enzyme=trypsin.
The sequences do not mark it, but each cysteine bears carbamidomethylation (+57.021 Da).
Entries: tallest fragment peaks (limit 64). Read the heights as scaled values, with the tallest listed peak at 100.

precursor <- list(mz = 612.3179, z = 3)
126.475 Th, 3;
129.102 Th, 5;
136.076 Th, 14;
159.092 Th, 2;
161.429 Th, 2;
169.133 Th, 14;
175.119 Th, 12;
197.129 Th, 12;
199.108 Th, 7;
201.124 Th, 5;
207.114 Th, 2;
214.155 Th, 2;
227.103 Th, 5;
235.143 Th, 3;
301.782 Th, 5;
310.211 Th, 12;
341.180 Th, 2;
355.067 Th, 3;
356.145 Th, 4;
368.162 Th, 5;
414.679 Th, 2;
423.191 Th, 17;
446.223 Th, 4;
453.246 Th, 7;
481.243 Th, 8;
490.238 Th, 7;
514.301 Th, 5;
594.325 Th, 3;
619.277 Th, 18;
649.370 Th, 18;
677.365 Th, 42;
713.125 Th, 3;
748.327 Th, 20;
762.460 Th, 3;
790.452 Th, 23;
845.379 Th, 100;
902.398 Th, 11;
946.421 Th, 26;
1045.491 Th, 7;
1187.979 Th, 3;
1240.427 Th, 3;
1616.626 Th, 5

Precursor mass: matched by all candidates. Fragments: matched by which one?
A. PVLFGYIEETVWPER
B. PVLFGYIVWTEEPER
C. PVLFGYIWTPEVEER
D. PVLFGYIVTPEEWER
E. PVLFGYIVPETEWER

D

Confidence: 99%
Identified fragments:
136.076	imm Y
159.092	imm W
169.133	a2
175.119	y1
197.129	b2
199.108	internal TP
201.124	internal VT
227.103	internal PE
310.211	b3
356.145	internal PEE
368.162	internal FGY
414.679	y6-NH3++
423.191	y6++
481.243	internal LFGY
490.238	y3
514.301	b5
619.277	y4
649.370	a6
677.365	b6
748.327	y5
790.452	b7
845.379	y6
946.421	y7
1045.491	y8